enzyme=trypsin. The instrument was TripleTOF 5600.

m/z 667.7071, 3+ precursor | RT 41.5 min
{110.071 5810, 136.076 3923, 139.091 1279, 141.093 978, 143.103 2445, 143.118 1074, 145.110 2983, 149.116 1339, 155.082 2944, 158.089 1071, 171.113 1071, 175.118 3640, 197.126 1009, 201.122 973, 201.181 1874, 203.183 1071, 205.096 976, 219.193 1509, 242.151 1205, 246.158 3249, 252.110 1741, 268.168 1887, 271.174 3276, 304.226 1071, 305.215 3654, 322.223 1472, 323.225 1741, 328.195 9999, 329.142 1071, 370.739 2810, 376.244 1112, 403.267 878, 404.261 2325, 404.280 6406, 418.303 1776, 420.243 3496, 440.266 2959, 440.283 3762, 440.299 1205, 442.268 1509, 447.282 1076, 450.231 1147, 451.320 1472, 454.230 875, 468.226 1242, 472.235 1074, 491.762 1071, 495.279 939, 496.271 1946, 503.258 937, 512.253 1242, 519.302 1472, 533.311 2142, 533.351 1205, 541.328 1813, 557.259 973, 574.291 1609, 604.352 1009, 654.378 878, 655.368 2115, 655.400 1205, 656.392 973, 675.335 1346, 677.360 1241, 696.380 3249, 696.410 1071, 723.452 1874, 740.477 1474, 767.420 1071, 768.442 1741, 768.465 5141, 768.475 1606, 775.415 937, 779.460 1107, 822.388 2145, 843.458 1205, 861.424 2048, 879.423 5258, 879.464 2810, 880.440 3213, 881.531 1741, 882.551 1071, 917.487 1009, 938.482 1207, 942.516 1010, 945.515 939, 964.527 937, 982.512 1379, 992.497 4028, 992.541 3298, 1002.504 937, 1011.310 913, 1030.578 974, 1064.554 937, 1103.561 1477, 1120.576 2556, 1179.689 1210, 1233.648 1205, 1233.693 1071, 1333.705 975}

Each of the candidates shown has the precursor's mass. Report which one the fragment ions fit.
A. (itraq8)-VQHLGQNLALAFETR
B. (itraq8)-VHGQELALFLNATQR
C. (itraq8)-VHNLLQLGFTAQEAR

Selected: C, (itraq8)-VHNLLQLGFTAQEAR. Compare the matched b and y ions: 2 for A, 3 for B and 13 for C.

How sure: 99%
Fragment assignments: 328.195 b_3++; 404.280 b_1; 110.071 imm. H; 879.423 y_8; 768.465 b_4; 992.497 y_9; 175.118 y_1; 271.174 b_2++; 246.158 y_2; 1120.576 y_10; 861.424 y_8-H2O; 574.291 y_5; 1103.561 y_10-NH3; 675.335 y_6; 1233.648 y_11; 557.259 y_5-NH3; 503.258 y_4